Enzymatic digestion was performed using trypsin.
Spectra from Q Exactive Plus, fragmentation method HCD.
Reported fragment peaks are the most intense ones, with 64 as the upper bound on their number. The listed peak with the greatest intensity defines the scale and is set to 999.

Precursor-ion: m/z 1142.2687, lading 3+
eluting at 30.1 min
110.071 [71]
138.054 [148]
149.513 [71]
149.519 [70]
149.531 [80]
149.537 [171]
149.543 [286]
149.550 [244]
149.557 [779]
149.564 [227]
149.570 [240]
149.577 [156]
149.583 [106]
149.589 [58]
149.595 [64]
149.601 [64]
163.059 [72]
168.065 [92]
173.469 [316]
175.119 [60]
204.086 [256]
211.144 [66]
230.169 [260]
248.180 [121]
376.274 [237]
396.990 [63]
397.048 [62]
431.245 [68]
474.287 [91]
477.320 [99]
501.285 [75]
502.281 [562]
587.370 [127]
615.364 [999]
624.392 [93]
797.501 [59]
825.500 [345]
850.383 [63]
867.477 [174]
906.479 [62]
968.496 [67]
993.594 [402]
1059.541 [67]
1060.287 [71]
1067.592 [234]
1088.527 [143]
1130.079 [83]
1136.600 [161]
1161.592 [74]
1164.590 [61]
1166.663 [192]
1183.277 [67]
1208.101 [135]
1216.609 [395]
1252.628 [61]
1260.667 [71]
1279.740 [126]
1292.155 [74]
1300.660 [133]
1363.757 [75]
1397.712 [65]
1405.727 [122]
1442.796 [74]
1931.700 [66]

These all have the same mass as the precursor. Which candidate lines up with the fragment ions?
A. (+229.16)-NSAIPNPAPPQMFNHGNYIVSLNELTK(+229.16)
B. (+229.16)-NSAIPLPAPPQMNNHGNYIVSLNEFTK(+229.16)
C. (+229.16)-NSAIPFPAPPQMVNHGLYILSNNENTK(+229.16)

B. Matching b and y ions: 6 for A, 18 for B and 6 for C.

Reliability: high, 99%
Peak annotations: imm. H 110.071; int IP 211.144; cleaved tag 230.169; y1 376.274; b2 431.245; a3 474.287; y2 477.320; b3 502.281; a4 587.370; b4 615.364; y3 624.392; b6 825.500; y5 867.477; b15^2+ 906.479; b8 993.594; y7 1067.592; b19^2+ 1130.079; p-NH3^3+ 1136.600; y8 1166.663; y19-NH3^2+ 1208.101; y19^2+ 1216.609; y9 1279.740; y21-NH3^2+ 1292.155; y21^2+ 1300.660; y23^2+ 1405.727; y10 1442.796